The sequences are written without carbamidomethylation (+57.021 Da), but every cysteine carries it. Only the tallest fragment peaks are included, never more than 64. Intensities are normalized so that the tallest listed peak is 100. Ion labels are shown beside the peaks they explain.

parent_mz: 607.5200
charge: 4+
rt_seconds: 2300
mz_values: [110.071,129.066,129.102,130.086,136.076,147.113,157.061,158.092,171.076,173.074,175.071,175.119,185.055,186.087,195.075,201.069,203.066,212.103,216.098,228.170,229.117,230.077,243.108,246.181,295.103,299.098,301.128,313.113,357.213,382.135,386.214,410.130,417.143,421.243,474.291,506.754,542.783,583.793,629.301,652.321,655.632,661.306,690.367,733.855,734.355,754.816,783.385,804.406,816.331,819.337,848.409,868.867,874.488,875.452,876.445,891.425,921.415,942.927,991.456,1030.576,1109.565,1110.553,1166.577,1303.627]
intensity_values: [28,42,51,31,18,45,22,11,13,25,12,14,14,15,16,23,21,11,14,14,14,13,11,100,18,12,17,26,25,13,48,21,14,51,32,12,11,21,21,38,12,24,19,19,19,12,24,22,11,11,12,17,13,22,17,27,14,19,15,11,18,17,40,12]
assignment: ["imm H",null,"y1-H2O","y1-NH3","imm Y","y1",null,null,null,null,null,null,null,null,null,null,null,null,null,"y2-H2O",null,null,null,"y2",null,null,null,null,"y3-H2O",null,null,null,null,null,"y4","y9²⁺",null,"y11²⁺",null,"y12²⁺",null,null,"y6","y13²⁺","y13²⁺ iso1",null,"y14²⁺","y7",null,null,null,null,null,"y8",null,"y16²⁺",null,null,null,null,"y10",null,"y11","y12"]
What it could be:
  ASDN[Deamidated]PCSEVYHGPHANSEVEVK - 0.60
  ASDNPCSEVYHGPHANSEVEVK picked at isotope +1 - 0.40
Organism: Homo sapiens
Observed mass: 2426.051 Da

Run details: Taxonomy: Homo sapiens. Ions fragmented via HCD.